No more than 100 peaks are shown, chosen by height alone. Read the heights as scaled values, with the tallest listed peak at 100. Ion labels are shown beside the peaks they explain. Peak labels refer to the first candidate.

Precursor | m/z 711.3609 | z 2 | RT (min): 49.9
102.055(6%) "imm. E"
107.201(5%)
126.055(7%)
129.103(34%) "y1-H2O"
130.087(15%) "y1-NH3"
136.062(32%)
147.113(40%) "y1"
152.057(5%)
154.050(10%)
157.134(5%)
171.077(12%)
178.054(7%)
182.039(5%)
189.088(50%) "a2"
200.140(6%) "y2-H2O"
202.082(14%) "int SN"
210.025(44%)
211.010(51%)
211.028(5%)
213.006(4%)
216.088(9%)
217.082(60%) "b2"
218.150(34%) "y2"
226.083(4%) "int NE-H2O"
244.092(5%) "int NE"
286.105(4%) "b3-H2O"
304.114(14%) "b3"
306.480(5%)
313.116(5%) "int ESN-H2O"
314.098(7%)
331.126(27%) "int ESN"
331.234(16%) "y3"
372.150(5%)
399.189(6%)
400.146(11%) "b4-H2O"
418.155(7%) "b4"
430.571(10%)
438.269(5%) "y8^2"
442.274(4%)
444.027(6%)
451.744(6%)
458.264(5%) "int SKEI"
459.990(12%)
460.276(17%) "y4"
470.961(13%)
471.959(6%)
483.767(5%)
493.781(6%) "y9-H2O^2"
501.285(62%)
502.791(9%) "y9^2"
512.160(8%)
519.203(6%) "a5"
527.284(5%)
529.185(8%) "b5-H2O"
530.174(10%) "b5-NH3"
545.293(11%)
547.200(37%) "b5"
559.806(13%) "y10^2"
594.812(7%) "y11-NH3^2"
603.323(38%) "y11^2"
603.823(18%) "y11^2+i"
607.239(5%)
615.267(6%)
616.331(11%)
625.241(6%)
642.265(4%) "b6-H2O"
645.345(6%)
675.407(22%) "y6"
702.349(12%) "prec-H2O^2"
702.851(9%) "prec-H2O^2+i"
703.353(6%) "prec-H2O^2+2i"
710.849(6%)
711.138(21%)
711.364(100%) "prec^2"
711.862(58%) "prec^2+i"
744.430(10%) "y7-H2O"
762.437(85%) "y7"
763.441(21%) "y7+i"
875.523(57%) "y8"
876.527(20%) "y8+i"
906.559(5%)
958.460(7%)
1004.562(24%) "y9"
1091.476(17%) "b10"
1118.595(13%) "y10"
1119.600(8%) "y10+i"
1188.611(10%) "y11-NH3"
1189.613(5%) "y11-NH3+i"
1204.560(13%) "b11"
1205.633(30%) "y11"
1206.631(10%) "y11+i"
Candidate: SESNEISSKEIAK
Posterior probability: 99%
Elemental formula: C58H100N16O25 | Precursor mass error: +1.9 ppm | Backbone bonds with an ion: 10 of 12 | From protein: HTH-type transcriptional regulator SarR (sarR, Q7A2M3) | Protein's organism: Staphylococcus aureus | Neutral mass: 1420.707 Da

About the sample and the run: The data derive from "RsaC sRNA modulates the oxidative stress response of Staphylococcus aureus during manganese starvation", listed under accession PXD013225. The sample comes from Staphylococcus aureus. Sample conditions: material: cytoplasmic proteins; method: label-free nanoLC-MS/MS. Digestion of the proteins employed trypsin.